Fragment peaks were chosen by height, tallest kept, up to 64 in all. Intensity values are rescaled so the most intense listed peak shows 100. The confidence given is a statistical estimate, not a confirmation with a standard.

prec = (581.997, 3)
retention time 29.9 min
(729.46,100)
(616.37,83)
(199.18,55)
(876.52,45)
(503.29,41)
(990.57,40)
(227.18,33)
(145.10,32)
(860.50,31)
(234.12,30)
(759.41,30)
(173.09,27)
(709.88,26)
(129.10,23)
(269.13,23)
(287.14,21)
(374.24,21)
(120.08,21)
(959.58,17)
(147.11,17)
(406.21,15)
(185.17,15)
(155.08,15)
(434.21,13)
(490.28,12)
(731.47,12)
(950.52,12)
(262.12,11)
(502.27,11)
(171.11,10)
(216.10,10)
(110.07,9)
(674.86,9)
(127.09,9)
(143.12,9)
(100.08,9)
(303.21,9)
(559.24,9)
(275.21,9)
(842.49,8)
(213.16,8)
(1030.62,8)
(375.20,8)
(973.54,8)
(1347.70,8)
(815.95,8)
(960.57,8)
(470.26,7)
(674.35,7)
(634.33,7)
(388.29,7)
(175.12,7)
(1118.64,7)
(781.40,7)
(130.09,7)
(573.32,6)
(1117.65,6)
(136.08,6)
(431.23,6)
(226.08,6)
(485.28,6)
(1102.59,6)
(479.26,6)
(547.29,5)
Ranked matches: {"ILVADDSAVMQNVLKK": "very strong, 99%"}
Precursor neutral mass: 1742.969 Da; Order not shown by the fragments: Q11-V13
Assignments: y1 (147.11), y2 (275.21), y3 (388.29), y6 (729.46), y7 (860.50), y8 (959.58), y9 (1030.62), y10 (1117.65), y12 (1347.70), y12 2+ (674.35), y13 2+ (709.88), y14 2+ (759.41), y15 2+ (815.95), b2 (227.18), y1-H2O (129.10), y1-NH3 (130.09), a2 (199.18), y12 2+ isotope (674.86)
Likely also present: ATNFLIEAGVK (2+, m/z 581.83): b2 (173.09), b3 (287.14), y3 (303.21), y4 (374.24), b4 (434.21), y5 (503.29), b5 (547.29), y6 (616.37), y8 (876.52), y9 (990.57)

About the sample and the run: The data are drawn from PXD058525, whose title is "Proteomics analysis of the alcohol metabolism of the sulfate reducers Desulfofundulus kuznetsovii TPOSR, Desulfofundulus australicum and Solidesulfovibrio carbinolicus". Sample conditions: material: cells; genotype: wild type; treatment: electron donor: methanol; dose: 20 mM; medium: sulfate basal medium with cobalt and vitamin B12; time: mid-exponential phase. For digestion, trypsin was used. Instrument = Orbitrap Exploris 480; fragmentation = HCD.